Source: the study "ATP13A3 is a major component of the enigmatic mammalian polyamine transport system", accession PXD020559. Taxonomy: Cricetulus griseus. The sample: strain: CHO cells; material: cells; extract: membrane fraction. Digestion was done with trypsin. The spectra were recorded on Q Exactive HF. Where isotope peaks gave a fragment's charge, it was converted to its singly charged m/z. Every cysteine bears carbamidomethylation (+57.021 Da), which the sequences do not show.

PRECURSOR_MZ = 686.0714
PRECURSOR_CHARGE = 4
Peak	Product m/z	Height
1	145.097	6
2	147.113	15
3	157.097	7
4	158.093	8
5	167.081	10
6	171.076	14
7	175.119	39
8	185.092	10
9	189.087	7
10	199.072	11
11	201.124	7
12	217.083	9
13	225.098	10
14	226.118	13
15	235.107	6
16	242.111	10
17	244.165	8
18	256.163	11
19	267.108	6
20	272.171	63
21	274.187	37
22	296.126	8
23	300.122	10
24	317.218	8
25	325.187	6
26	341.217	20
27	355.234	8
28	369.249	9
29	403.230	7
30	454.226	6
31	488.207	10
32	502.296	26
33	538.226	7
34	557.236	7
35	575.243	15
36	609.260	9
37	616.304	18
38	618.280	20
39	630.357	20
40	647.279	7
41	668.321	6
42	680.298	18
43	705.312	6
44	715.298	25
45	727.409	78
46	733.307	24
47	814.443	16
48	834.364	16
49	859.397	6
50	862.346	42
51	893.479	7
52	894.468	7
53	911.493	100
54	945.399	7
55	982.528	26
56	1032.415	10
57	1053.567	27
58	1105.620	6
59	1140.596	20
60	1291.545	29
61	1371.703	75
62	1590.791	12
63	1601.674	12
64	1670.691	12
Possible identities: {"SRDESASETSTPSEHSAAPSPQVEVR": 0.99}
Modified residues: none
Molecular formula: C110H177N35O47
Calculated monoisotopic mass: 2740.2536 Da
Mass error: +1.1 ppm
Intensity explained: 67%
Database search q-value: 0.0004
Order taken from the database: S1-E4, A6-S7, T9-T11, P12-H15
Fragment annotation: 157.10 (int PS-28) | 158.09 (y1-17) | 167.08 (int PS-18) | 171.08 (int TS-18) | 175.12 (y1) | 185.09 (int PS) | 189.09 (int TS) | 199.07 (int ES-18) | 217.08 (int ES) | 225.10 (int HS) | 226.12 (int PQ) | 267.11 (int EH) | 274.19 (y2) | 325.19 (int PQV) | 403.23 (y3) | 454.23 (int PQVE) | 488.21 (b4) | 502.30 (y4) | 538.23 (int PSEHS) | 557.24 (b5-18) | 575.24 (b5) | 609.26 (int PSEHSA) | 630.36 (y5) | 705.31 (a7) | 715.30 (b7-18) | 727.41 (y6) | 733.31 (b7) | 814.44 (y7) | 834.36 (a8) | 862.35 (b8) | 893.48 (y8-18) | 894.47 (y8-17) | 911.49 (y8) | 945.40 (b9-18) | 982.53 (y9) | 1032.42 (b10-18) | 1053.57 (y10) | 1140.60 (y11) | 1590.79 (y15) | 1601.67 (b15) | 1670.69 (b16-18)